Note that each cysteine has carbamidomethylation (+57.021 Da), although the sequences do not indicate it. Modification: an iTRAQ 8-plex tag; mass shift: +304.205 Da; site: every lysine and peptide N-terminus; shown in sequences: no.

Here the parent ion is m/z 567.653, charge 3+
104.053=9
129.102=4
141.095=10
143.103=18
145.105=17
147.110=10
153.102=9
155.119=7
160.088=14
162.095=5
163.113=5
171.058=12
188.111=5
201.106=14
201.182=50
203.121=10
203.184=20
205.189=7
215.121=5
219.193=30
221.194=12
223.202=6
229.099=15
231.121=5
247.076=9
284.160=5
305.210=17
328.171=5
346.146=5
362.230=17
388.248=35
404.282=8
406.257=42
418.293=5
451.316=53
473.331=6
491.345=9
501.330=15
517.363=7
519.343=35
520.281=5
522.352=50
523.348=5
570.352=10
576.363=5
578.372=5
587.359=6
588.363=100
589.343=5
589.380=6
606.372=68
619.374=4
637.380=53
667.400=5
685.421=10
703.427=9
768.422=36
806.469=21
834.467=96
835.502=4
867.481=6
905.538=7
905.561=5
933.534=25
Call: TISPMVMDAK (99%)
Share of listed intensity explained: 62%
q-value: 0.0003
Taxon: Mus musculus
Stretches of unproven order: none
Fragment assignments:
| m/z | ion |
|---|---|
| 104.053 | M immonium |
| 201.106 | internal PM-CO |
| 229.099 | internal PM |
| 305.210 | cleaved tag |
| 406.257 | b1 |
| 451.316 | y1 |
| 491.345 | a2 |
| 501.330 | b2-H2O |
| 519.343 | b2 |
| 522.352 | y2 |
| 578.372 | a3 |
| 588.363 | b3-H2O |
| 606.372 | b3 |
| 619.374 | y3-H2O |
| 637.380 | y3 |
| 685.421 | b4-H2O |
| 703.427 | b4 |
| 768.422 | y4 |
| 806.469 | a5 |
| 834.467 | b5 |
| 867.481 | y5 |
| 905.538 | a6 |
| 933.534 | b6 |

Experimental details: The sample was sourced from Mus musculus. Recorded for this sample: material: cultured fibroblast cells; time: 24 h treatment; medium: DMEM with 10% fetal bovine serum; mixed in run: normal NIH-3T3 and Ras-transformed NIH-3T3 cells treated with vehicle (DMSO), geldanamycin, PU-H71 or pochoxime A. enzyme=trypsin. Data acquired on TripleTOF 5600.